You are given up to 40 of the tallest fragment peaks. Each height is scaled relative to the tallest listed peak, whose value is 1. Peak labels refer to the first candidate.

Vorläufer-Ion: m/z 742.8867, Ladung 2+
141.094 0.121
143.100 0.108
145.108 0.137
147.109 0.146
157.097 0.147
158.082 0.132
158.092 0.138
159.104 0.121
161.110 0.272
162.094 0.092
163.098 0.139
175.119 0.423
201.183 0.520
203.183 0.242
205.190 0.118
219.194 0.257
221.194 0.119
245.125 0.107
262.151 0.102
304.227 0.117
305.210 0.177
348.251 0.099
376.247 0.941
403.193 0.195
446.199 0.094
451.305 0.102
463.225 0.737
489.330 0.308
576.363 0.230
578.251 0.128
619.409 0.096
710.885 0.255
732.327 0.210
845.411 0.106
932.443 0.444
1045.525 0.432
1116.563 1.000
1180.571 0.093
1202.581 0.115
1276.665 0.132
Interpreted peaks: b1 = 376.247, y4 = 463.225, y9-CH4SO = 932.443, y10-CH4SO = 1045.525, y1 = 175.119, b2 = 489.330, prec-CH4SO²⁺ = 710.885, b3 = 576.363, y7-CH4SO = 732.327, cleaved tag = 305.210, y1-NH3 = 158.092, y5 = 578.251, y2-NH3 = 245.125, y8-CH4SO = 845.411, y2 = 262.151, a1 = 348.251, y4-NH3 = 446.199
ID: [iTRAQ8plex]-AISLAM[Oxidation]DNSSR (very strong)
Molecular formula: C53[13C]7H105N18[15N]O22S
Monoisotopic mass: 1483.7607 Da
Precursor error: -1.3 ppm
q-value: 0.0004
Protein: MI domain-containing protein (PHATRDRAFT_50049, B7GCR5)
Taxon: Phaeodactylum tricornutum
Neutral mass: 1483.759 Da

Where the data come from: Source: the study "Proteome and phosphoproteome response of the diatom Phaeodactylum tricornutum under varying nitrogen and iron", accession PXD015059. The sample was sourced from Phaeodactylum tricornutum. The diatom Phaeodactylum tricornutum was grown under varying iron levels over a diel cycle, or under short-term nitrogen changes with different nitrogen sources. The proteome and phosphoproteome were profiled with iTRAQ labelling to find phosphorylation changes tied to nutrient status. Conditions of this sample: material: cells. Proteolysis was carried out with trypsin. The instrument used was LTQ Orbitrap Velos.